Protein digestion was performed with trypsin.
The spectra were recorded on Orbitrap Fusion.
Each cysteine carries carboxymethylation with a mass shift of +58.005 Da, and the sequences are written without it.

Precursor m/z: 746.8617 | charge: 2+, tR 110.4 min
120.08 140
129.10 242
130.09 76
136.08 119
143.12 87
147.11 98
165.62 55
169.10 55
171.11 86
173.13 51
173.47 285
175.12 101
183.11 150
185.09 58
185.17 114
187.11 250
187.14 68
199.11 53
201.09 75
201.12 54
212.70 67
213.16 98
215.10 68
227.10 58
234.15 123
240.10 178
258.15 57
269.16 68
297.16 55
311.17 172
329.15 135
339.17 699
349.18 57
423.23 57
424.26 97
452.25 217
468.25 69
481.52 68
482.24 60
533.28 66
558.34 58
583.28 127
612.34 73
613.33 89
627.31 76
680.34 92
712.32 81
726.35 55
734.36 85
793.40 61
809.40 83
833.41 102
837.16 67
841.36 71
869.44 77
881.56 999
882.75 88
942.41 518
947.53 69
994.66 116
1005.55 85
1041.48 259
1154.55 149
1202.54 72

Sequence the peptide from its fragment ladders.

At charge 2+, a precursor m/z of 746.8617 gives a neutral mass of 1491.709 Da.

The y series is read from the C-terminus and starts from water plus a proton (19.018):
y1 147.11: +128.09 = K
y2 234.15: +87.04 = S
y3 349.18: +115.03 = D
y5 583.28: +234.10 = a gap that may be A + Y, or F + S, or H + P (this step gives no order)
y6 712.32: +129.04 = E
y7 841.36: +129.04 = E
y8 942.41: +101.05 = T
y9 1041.48: +99.07 = V
y10 1154.55: +113.07 = L/I
Gap from the last y ion to MH+: 338.17 = residues left unassigned

Beginning at a proton (1.007), read the b ions from the N-terminus:
b? 240.10: +239.09 = residues left unassigned
b? 339.17: +99.07 = V
b? 452.25: +113.08 = L/I

Putting the steps together: (239.09 Da)VLVTEE(234.10 Da)DSK. This is not a full sequence. L stands for leucine or isoleucine, which have the same mass.

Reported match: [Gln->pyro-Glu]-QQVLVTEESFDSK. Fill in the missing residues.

239.09 Da is [Gln->pyro-Glu]-QQ, whose residues add up to 239.091.
234.10 Da is SF, whose residues add up to 234.100.
The whole peptide comes to 1491.709 Da, against 1491.709 measured.

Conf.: almost certain, 99%
Explained peaks: 120.08 [imm. F], 129.10 [y1-H2O], 130.09 [y1-NH3], 147.11 [y1], 234.15 [y2], 240.10 [b2], 311.17 [a3], 339.17 [b3], 349.18 [y3], 424.26 [a4], 452.25 [b4], 583.28 [y5], 627.31 [y11^2], 712.32 [y6], 841.36 [y7], 942.41 [y8], 1041.48 [y9], 1154.55 [y10]